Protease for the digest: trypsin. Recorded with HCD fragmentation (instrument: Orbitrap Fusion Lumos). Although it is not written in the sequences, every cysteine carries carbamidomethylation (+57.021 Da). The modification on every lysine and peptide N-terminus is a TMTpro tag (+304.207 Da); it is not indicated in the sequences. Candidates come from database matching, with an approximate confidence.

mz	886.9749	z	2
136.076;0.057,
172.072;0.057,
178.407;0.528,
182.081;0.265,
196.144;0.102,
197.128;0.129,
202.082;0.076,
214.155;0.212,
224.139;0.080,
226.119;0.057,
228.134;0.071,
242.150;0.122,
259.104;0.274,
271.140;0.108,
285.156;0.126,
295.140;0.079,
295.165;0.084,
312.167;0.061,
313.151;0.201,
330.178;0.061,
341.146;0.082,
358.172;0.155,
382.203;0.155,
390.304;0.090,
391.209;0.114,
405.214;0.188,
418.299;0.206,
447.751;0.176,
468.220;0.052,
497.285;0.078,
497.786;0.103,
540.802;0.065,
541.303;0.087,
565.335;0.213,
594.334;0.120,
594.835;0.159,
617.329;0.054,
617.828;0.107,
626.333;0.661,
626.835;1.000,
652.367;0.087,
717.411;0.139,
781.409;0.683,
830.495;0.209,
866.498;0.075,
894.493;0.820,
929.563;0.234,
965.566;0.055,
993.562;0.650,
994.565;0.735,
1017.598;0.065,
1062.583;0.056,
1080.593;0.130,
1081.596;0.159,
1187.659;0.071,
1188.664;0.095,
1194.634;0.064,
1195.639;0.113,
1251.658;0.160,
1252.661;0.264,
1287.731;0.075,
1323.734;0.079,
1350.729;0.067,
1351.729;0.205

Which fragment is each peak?
ion	m/z
y1 +Y	182.081
y2 +I	295.165
b1 +I	418.299
b2 +M(+15.99)	565.335
b3 +S	652.367
b4 +E	781.409
b5 +L	894.493
b6 +V	993.562
b7 +S	1080.593
b8 +N	1194.634
b9 +G	1251.658
b10 +V	1350.729
y3-H2O	405.214
b4-CH4SO	717.411
b5-CH4SO	830.495
b6-CH4SO	929.563
b7-H2O	1062.583
b9-CH4SO	1187.659
a1	390.304
a5	866.498
a6	965.566
internal-SNG	259.104
internal-NGV	271.140
internal-GVQ	285.156
internal-VSNG	358.172
Y immonium	136.076
b6 M+1	994.565
b7 M+1	1081.596
b9-CH4SO M+1	1188.664

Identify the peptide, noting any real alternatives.
- IM(+15.99)SELVSNGVQIY	90%
- LM(+15.99)SELVSNGVQIY	5%
The sequence fits with Ile and with Leu.